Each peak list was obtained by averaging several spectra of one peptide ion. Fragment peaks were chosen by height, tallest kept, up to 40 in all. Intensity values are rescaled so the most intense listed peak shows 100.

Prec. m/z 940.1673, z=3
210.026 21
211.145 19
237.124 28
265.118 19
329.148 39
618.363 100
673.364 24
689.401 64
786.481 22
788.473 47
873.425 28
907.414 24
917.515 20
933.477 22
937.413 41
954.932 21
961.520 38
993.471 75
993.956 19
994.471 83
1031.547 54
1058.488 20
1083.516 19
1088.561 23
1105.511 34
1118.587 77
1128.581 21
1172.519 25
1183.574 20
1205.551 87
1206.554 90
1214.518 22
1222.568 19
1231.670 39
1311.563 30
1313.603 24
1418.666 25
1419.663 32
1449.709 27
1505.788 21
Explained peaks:
* 618.363 = y(6)
* 689.401 = y(7)
* 788.473 = y(8)
* 917.515 = y(9)
* 1118.587 = y(11)
* 1231.670 = y(12)
* 1031.547 = b(10)
* 1088.561 = b(11)
Assignment: VGEALEYGIVGIN[Deamidated]TGIISNEVAPFGGIK
Match probability: 0.90
Modifications: deamidation on N13
Monoisotopic mass: 2817.4800 Da
Backbone bonds with an ion: 8 of 27
Stretches of unproven order: V1-V10, I12-I16, S18-N19, P23-K28

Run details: The sample was obtained from Escherichia coli. Dissociation method: HCD.